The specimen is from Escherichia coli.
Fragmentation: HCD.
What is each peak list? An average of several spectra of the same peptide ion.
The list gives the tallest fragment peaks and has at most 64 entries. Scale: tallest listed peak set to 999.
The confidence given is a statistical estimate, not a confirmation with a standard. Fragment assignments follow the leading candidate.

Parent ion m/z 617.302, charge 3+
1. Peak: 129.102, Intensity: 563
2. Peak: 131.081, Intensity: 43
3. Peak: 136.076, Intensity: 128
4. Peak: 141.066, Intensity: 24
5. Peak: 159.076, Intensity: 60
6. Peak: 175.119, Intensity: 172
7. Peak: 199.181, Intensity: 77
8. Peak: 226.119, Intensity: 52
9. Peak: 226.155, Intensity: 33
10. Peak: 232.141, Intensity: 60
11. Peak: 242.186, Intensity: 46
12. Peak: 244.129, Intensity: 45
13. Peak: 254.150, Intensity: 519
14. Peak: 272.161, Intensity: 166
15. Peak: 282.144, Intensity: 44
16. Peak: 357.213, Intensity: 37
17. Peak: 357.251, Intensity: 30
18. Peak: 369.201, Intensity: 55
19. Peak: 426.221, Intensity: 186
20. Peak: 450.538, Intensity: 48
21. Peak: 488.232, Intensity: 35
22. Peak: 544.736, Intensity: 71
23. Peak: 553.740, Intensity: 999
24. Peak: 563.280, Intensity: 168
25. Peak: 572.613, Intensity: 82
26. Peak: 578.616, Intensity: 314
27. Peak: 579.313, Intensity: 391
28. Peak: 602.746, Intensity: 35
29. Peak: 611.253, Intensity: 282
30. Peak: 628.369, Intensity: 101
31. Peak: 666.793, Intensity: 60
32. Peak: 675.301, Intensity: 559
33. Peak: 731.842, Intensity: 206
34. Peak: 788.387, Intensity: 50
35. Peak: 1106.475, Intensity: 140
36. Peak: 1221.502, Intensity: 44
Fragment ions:
175.119 y(1) +R
232.141 y(2) +G
369.201 y(3) +H
426.221 y(4) +G
563.280 y(5) +H
282.144 y(5)++
159.076 b(2) +GT
272.161 b(3) +L
628.369 b(6) +IKD
141.066 b(2)-H2O
254.150 b(3)-H2O
131.081 a(2)
357.213 internal IKD
Top candidate: GTLIKDPC[Carbamidomethyl]NKC[Carbamidomethyl]HGHGR
Match probability: 99%
Not ruled out: nothing close
Modified residues: carbamidomethylation on C8 and carbamidomethylation on C11; Calculated monoisotopic mass: 1848.8836 Da; Intensity explained: 28%; Cleavages seen: 8 of 15; Protein's organism: Escherichia coli; Order not shown by the fragments: G1-T2, I4-D6, P7-C11